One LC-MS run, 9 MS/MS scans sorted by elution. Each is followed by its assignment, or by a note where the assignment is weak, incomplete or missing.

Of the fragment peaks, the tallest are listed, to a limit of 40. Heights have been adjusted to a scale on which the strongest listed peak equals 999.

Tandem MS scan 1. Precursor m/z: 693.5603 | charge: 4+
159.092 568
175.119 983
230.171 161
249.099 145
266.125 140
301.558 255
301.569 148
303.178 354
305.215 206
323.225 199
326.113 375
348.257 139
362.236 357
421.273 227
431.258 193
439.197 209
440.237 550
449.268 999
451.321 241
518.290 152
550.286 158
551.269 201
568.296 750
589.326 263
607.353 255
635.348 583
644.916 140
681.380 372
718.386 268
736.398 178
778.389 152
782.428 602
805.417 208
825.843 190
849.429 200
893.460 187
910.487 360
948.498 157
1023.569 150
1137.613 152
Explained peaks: 175.119 is y1 +R | 303.178 is y2 +Q | 440.237 is y3 +H | 568.296 is y4 +Q | 681.380 is y5 +I | 782.428 is y6 +T | 910.487 is y7 +Q | 1023.569 is y8 +I | 362.236 is b1 +(tmtpro)-G | 449.268 is b2 +S | 635.348 is b3 +W | 736.398 is b4 +T | 550.286 is y4-H2O | 551.269 is y4-NH3 | 893.460 is y7-NH3 | 431.258 is b2-H2O | 718.386 is b4-H2O | 805.417 is b5-H2O | 825.843 is b13-H3PO4^2+ | 421.273 is a2 | 607.353 is a3 | 266.125 is internal-QH | 159.092 is immonium W | 305.215 is whole tag
What it could be: {"(tmtpro)-GSWTSC(cam)S(ph)SGSHDN(deam)IQTIQHQR": 0.35, "(tmtpro)-GSWTSC(cam)SSGS(ph)HDNIQTIQHQR with an M+1 precursor": 0.15, "(tmtpro)-GSWTSC(cam)S(ph)SGSHDNIQTIQHQR with an M+1 precursor": 0.15, "(tmtpro)-GSWTSC(cam)SS(ph)GSHDNIQTIQHQR with an M+1 precursor": 0.10, "another sequence or form": 0.25}
Observed mass: 2770.212 Da

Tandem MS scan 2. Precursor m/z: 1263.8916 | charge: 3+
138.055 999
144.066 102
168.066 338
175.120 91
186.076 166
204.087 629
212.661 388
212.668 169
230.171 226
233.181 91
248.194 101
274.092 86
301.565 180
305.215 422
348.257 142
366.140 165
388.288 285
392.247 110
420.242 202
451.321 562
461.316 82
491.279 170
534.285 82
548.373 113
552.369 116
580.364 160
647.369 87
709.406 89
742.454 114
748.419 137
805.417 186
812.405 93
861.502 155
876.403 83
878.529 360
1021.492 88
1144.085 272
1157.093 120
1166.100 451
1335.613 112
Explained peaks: 451.321 is y1 +K(tmtpro) | 580.364 is y2 +E | 709.406 is y3 +E | 491.279 is b2 +(tmtpro)-GE | 805.417 is b4 +WQ | 1021.492 is b6 +SE | 1335.613 is b9 +AQD | 305.215 is whole tag
What it could be: {"(tmtpro)-GEWQSEAQDTM(ox)K(tmtpro)T(ph)GS(ph)STNN(deam)NEEEK(tmtpro)": 0.15, "(tmtpro)-GEWQSEAQDTM(ox)K(tmtpro)T(ph)GS(ph)STN(deam)NNEEEK(tmtpro)": 0.10, "(tmtpro)-GEWQSEAQDTM(ox)K(tmtpro)T(ph)GS(ph)STNNN(deam)EEEK(tmtpro)": 0.10, "(tmtpro)-GEWQSEAQDTM(ox)K(tmtpro)TGS(ph)S(ph)TNNNEEEK(tmtpro) with an M+1 precursor": 0.05, "another sequence or form": 0.60}
Observed mass: 3788.653 Da

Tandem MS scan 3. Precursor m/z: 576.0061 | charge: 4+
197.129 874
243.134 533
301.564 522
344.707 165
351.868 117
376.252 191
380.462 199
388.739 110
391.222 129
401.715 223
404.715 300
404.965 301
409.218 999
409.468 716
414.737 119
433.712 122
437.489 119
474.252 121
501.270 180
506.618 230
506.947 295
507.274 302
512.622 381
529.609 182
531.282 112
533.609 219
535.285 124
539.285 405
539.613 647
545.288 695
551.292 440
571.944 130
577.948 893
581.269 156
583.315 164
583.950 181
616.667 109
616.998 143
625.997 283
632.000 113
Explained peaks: none made
What it could be: unassigned
Observed mass: 2299.995 Da

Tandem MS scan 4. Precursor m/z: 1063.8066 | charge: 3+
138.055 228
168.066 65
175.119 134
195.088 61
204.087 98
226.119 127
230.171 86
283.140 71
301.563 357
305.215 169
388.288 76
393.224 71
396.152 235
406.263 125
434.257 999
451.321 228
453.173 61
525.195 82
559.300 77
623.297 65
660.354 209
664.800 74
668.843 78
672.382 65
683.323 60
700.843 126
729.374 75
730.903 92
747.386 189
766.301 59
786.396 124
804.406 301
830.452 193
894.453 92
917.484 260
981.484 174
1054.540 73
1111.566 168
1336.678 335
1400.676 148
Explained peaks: none made
What it could be: unidentified
Observed mass: 3188.398 Da

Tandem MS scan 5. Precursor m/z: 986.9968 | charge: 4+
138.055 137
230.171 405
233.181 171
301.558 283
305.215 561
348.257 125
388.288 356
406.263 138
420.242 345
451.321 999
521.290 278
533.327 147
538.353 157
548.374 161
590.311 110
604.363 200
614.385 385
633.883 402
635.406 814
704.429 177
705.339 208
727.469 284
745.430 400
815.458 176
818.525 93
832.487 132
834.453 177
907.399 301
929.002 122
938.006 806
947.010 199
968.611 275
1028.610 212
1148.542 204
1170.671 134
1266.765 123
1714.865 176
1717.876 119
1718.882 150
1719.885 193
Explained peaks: 451.321 is y1 +K(tmtpro) | 538.353 is y2 +S | 635.406 is y3 +P | 420.242 is b1 +(tmtpro)-D | 533.327 is b2 +I | 604.363 is b3 +A | 834.453 is b5 +TE | 1266.765 is b6 +K(tmtpro) | 633.883 is b6^2+ | 704.429 is y4-H3PO4 | 832.487 is y5-H3PO4 | 1028.610 is y7-H3PO4 | 745.430 is b9-H3PO4^2+ | 305.215 is whole tag
What it could be: {"(tmtpro)-DIATEK(tmtpro)PGS(ph)PVK(tmtpro)ST(ph)PAS(ph)PVQS(ph)PSK(tmtpro)": 0.60, "(tmtpro)-DIATEK(tmtpro)PGS(ph)PVK(tmtpro)S(ph)TPAS(ph)PVQS(ph)PSK(tmtpro)": 0.20, "(tmtpro)-DIATEK(tmtpro)PGS(ph)PVK(tmtpro)S(ph)T(ph)PASPVQS(ph)PSK(tmtpro)": 0.15}
Same sequence; the site is what is uncertain.
Observed mass: 3943.958 Da

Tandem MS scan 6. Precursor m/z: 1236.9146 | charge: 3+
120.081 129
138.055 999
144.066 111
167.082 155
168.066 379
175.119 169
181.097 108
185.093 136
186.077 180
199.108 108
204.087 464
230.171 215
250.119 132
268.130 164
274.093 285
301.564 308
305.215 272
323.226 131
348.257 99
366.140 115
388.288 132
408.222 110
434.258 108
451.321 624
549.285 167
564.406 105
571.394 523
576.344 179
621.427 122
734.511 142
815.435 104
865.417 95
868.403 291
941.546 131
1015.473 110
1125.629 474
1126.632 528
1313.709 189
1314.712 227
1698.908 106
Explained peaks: 451.321 is y1 +K(tmtpro) | 564.406 is y2 +I | 621.427 is y3 +G | 734.511 is y4 +L | 434.258 is b1 +(tmtpro)-E | 549.285 is b2 +D | 868.403 is b5 +GFD | 1015.473 is b6 +F | 120.081 is immonium F | 305.215 is whole tag
What it could be: {"(tmtpro)-EDGFDFSNEADSSIPGSPIQHGS(ph)TDLGIK(tmtpro)": 0.25, "(tmtpro)-EDGFDFSNEADSSIPGS(ph)PIQHGSTDLGIK(tmtpro)": 0.20, "(tmtpro)-EDGFDFSNEADSSIPGSPIQHGST(ph)DLGIK(tmtpro)": 0.15, "(tmtpro)-EDGFDFS(ph)NEADSSIPGSPIQHGSTDLGIK(tmtpro)": 0.15, "another sequence or form": 0.25}
Same sequence; the site is what is uncertain.
Observed mass: 3707.722 Da

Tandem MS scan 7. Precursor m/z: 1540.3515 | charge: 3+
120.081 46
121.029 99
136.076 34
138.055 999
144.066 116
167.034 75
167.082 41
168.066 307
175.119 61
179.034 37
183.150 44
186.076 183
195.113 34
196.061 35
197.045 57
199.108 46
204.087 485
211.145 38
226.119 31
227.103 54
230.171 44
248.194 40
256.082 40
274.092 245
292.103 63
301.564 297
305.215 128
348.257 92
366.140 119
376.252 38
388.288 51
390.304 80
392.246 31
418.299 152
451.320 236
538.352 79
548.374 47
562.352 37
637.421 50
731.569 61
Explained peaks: 451.320 is y1 +K(tmtpro) | 538.352 is y2 +S | 637.421 is y3 +V | 418.299 is b1 +(tmtpro)-L | 390.304 is a1 | 120.081 is immonium F | 305.215 is whole tag
What it could be: {"(tmtpro)-LPQSGSQSSM(ox)IPS(ph)PPEDDEEEDNDEPLLS(ph)GFGDVSK(tmtpro) with an M+2 precursor": 0.15, "(tmtpro)-LPQSGSQS(ph)SM(ox)IPSPPEDDEEEDNDEPLLS(ph)GFGDVSK(tmtpro) with an M+2 precursor": 0.05, "(tmtpro)-LPQSGS(ph)QSSM(ox)IPSPPEDDEEEDNDEPLLS(ph)GFGDVSK(tmtpro) with an M+2 precursor": 0.05, "(tmtpro)-LPQSGSQS(ph)SM(ox)IPS(ph)PPEDDEEEDNDEPLLSGFGDVSK(tmtpro) with an M+2 precursor": 0.05, "another sequence or form": 0.70}
Same sequence; the site is what is uncertain.
Observed mass: 4618.033 Da (M+2 peak)

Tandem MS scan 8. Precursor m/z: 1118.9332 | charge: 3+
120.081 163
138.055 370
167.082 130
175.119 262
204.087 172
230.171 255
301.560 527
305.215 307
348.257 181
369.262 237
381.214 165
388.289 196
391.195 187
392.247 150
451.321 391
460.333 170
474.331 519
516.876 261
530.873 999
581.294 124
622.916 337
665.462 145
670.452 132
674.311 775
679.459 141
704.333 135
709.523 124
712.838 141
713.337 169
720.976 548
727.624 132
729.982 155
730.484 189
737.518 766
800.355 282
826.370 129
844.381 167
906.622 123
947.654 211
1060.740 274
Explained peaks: 175.119 is y1 +R | 391.195 is y3 +SE | 674.311 is y6 +PGE | 737.518 is b1 +(tmtpro)-K(tmtpro) | 369.262 is b1^2+ | 947.654 is b3 +PL | 474.331 is b3^2+ | 1060.740 is b4 +L | 530.873 is b4^2+ | 622.916 is b6^2+ +PS | 679.459 is b7^2+ +L | 729.982 is b8^2+ +T | 844.381 is y8-H3PO4 | 712.838 is y14-H3PO4^2+ | 670.452 is b7-H2O^2+ | 720.976 is b8-H2O^2+ | 709.523 is a1 | 581.294 is internal-PPTGLD | 305.215 is whole tag | 713.337 is y14-H3PO4^2+ 13C | 730.484 is b8^2+ 13C
What it could be: {"(tmtpro)-K(tmtpro)PLLPSLTLPYPPTGLDTS(ph)PGESER with an M+1 precursor": 0.80, "(tmtpro)-K(tmtpro)PLLPSLTLPYPPTGLDT(ph)SPGESER with an M+1 precursor": 0.10}
Same sequence; the site is what is uncertain.
Observed mass: 3353.778 Da (M+1 peak)

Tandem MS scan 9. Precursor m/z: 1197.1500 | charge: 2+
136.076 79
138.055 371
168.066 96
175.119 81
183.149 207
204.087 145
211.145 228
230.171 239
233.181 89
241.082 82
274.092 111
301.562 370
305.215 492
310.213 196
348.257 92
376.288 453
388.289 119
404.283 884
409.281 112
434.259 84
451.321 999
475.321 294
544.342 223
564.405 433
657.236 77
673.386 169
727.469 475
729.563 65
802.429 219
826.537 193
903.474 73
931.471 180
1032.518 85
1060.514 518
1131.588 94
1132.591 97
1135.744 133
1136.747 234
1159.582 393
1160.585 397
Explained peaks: 451.321 is y1 +K(tmtpro) | 564.405 is y2 +L | 727.469 is y3 +Y | 826.537 is y4 +V | 1135.744 is y7 +PLV | 404.283 is b1 +(tmtpro)-V | 475.321 is b2 +A | 544.342 is b3-H3PO4 | 673.386 is b4-H3PO4 | 802.429 is b5-H3PO4 | 931.471 is b6-H3PO4 | 1060.514 is b7-H3PO4 | 1159.582 is b8-H3PO4 | 376.288 is a1 | 183.149 is internal-PL-CO | 211.145 is internal-PL | 310.213 is internal-VPL | 409.281 is internal-VPLV | 136.076 is immonium Y | 305.215 is whole tag | 1136.747 is y7 13C | 1160.585 is b8-H3PO4 13C
What it could be: {"(tmtpro)-VAS(ph)EEEEVPLVVYLK(tmtpro) with an M+1 precursor": 0.30, "another sequence or form": 0.70}
Observed mass: 2392.285 Da (M+1 peak)

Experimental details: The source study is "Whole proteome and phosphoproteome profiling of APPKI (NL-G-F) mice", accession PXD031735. Taxon: Mus musculus. Recorded for this sample: material: brain. Digestion: trypsin. Fragment spectra were generated by HCD and measured on Q Exactive HF.